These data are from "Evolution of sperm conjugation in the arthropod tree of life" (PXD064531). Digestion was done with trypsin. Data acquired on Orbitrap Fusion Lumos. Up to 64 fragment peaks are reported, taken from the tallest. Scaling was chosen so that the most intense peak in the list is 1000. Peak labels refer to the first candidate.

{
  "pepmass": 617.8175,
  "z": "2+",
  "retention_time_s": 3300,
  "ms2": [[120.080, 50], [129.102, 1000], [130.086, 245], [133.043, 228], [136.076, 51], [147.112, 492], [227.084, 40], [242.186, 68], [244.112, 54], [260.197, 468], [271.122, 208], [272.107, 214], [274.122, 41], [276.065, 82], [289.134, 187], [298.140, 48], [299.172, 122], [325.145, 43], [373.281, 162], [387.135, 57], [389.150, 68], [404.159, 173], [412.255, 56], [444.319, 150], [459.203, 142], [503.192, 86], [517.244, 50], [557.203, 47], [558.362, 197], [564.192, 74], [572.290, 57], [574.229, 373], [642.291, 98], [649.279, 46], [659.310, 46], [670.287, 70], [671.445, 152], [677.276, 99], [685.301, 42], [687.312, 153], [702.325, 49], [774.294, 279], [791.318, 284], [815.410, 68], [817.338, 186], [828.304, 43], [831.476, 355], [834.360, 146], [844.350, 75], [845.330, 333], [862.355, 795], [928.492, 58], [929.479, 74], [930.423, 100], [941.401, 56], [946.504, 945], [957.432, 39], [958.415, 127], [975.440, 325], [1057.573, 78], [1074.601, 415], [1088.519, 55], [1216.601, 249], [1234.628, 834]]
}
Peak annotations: {"y1 +K": 147.112, "y2 +L": 260.197, "y3 +L": 373.281, "y4 +A": 444.319, "y5 +N": 558.362, "y6 +L": 671.445, "y7 +C[+57.0215]": 831.476, "y8 +D": 946.504, "y9 +K": 1074.601, "b2 +C[+57.0215]K": 289.134, "b3 +D": 404.159, "b4 +C[+57.0215]": 564.192, "b5 +L": 677.276, "b6 +N": 791.318, "b7 +A": 862.355, "b8 +L": 975.440, "b9 +L": 1088.519, "y1-H2O": 129.102, "y1-NH3": 130.086, "y2-H2O": 242.186, "y8-H2O": 928.492, "y8-NH3": 929.479, "y9-NH3": 1057.573, "b2-H2O": 271.122, "b2-NH3": 272.107, "b3-NH3": 387.135, "b6-NH3": 774.294, "b7-H2O": 844.350, "b7-NH3": 845.330, "b8-H2O": 957.432, "b8-NH3": 958.415, "a1": 133.043, "a5": 649.279, "a7": 834.360, "parent": 1234.628, "C[+57.0215]L internal": 274.122, "DC[+57.0215] internal": 276.065, "LNA internal": 299.172, "DC[+57.0215]L internal": 389.150, "LNAL internal": 412.255, "C[+57.0215]LNA internal": 459.203, "DC[+57.0215]LN internal": 503.192, "KDC[+57.0215]L internal": 517.244}
Proposed peptide: C[+57.0215]KDC[+57.0215]LNALLK
Match probability: 99%
Modifications: carbamidomethylation on C1 and carbamidomethylation on C4; Chemical formula: C51H91N15O16S2; Mass error: -0.4 ppm; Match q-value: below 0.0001; Source protein: Amine oxidase domain-containing protein (g.27989, A0A1B6H337); Order taken from the database: none